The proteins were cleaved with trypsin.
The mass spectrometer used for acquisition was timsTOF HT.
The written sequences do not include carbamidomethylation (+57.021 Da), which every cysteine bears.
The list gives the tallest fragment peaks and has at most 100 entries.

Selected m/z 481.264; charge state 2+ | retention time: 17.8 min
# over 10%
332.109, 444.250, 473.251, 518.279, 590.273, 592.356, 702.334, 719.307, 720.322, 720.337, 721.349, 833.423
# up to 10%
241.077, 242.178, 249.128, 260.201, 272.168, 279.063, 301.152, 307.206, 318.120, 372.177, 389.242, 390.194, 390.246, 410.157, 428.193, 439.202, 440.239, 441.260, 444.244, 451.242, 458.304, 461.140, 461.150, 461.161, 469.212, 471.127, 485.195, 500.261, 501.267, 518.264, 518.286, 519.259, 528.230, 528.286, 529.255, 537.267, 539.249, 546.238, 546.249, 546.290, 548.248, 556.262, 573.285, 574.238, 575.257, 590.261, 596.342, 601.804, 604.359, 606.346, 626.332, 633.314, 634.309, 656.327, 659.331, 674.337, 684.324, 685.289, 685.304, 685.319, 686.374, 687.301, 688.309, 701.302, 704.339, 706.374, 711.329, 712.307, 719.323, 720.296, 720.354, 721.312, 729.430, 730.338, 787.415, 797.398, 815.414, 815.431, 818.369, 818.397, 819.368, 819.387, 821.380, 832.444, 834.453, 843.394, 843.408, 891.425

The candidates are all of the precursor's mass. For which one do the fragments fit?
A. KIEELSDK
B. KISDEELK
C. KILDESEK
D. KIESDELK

B (KISDEELK). Matched b and y ions by option: 3 for A, 10 for B, 4 for C and 7 for D.

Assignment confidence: secure, 99%
Assigned peaks: {"720.337": "y6", "833.423": "y7", "702.334": "b6", "518.279": "y4", "332.109": "int. SDE", "461.150": "int. SDEE", "573.285": "b5", "674.337": "a6", "787.415": "a7", "260.201": "y2", "685.304": "b6-NH3", "815.414": "b7", "389.242": "y3", "684.324": "b6-H2O", "556.262": "b5-NH3", "372.177": "int. EEL", "444.244": "b4", "797.398": "b7-H2O", "633.314": "y5"}